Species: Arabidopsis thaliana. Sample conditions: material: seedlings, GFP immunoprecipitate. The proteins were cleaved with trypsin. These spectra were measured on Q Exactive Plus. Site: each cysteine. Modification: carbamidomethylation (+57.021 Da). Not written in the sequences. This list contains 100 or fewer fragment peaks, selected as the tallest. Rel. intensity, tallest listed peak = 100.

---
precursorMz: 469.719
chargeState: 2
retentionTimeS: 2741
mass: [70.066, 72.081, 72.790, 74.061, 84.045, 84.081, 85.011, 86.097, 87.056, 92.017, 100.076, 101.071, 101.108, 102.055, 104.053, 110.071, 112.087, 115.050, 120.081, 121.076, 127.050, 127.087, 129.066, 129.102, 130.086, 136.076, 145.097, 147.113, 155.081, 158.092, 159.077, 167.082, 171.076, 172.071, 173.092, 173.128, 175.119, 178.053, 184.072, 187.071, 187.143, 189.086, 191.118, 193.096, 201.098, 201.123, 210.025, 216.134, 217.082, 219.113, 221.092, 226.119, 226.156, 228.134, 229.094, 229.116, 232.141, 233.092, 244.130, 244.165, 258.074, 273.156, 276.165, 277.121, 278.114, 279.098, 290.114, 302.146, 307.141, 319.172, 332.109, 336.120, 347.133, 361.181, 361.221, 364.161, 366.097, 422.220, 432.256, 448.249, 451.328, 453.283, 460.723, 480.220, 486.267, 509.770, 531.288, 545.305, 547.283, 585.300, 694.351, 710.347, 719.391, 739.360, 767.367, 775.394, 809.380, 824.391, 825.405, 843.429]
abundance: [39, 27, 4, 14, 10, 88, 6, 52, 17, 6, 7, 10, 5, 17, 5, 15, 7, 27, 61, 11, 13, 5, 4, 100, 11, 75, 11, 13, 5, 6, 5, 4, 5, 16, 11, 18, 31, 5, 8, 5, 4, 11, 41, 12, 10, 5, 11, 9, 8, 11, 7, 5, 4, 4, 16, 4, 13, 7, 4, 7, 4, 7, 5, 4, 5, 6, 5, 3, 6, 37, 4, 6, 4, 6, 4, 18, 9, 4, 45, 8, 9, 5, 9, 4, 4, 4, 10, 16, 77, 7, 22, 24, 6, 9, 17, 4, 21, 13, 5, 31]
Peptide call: GGGGYDLSGR (confidence 0.99)
Chemical formula: C38H59N13O15
Monoisotopic mass: 937.4254 Da
Backbone bonds with an ion: 8 of 9
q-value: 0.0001
Precursor neutral mass: 937.423 Da
Order taken from the database: none
Peak labels: {"547.283": "y5", "136.076": "Imm-Y", "86.097": "Imm-L/I", "432.256": "y4", "319.172": "y3", "175.119": "y1", "115.050": "b2", "710.347": "y6", "87.056": "a2", "767.367": "y7", "229.094": "b4", "172.071": "b3", "232.141": "y2", "824.391": "y8", "201.098": "a4", "112.087": "Imm-R-NH3", "336.120": "internal-GYD", "158.092": "y1-NH3", "278.114": "internal-GGY", "302.146": "y3-NH3"}